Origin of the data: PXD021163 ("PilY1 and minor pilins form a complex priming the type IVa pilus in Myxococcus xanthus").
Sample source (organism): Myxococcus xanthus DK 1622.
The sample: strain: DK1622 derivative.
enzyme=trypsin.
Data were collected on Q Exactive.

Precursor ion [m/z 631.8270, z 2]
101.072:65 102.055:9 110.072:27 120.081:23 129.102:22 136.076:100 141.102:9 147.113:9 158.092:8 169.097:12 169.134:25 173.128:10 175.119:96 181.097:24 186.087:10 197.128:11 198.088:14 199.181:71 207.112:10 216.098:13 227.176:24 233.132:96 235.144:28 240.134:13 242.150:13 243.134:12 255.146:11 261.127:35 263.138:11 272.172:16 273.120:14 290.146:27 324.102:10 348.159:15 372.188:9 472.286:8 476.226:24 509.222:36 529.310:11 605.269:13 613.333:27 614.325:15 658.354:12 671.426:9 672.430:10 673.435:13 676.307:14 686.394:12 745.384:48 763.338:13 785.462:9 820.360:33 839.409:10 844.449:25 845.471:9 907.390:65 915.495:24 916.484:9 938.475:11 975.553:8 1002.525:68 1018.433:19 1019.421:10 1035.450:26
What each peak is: y1 = 175.12 | y2 = 272.17 | y5 = 529.31 | y6 = 658.35 | y7 = 745.38 | y8 = 844.45 | y9 = 915.50 | y10 = 1002.53 | b2 = 261.13 | b3 = 348.16 | y1-NH3 = 158.09 | y2-NH3 = 255.15 | b2-CH4SO = 197.13 | a2 = 233.13 | Imm-E = 102.06
Peptide call: M[+15.9949]ISAVSEASVPR
How sure: 99%
Chemical formula: C52H91N15O19S
Mass error: +4.6 ppm
Share of listed intensity explained: 33%
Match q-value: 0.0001
Protein match: Carboxyl transferase domain protein (MXAN_3759, Q1D5Y2)
Location: 380-391
Organism: Myxococcus xanthus
Precursor neutral mass: 1261.639 Da
Order taken from the database: M1-I2, A8-V10